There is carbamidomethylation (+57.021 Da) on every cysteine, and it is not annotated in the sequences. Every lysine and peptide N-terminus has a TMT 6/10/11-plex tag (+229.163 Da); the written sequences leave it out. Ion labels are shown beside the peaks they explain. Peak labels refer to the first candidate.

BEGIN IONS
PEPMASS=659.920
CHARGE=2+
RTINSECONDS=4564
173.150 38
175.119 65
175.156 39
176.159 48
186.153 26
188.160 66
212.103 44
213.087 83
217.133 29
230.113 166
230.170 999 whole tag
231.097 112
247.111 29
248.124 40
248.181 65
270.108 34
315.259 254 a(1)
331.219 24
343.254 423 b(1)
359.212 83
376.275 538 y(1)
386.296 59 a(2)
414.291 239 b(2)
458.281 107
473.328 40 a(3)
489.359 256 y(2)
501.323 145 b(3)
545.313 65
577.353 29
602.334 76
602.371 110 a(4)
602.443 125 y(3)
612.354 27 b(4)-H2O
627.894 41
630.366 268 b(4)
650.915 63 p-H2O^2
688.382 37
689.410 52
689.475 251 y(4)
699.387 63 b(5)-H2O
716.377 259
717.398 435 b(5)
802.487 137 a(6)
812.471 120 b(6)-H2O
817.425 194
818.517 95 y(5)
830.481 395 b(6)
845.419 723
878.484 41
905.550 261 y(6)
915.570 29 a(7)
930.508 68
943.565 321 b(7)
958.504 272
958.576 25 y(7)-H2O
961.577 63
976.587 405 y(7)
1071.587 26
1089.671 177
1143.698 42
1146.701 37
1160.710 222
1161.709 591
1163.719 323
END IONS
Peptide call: LASESLIK (prob. 99%)
Mods: only the fixed ones
Chemical formula: C54[13C]8H109N11[15N]2O17
Theoretical neutral mass: 1317.8273 Da
Matched intensity: 58%
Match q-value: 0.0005
Source protein: Large ribosomal subunit protein uL1 (Rpl10a, P53026)
Measured neutral mass: 1317.825 Da
Cleavage: one end was not made by the enzyme
Residues whose order the peaks leave open: none

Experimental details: The biological material was derived from Mus musculus. Conditions of this sample: material: jejunal tissue. Digestion of the proteins employed trypsin. Instrument: Orbitrap Fusion Lumos; fragmentation: HCD.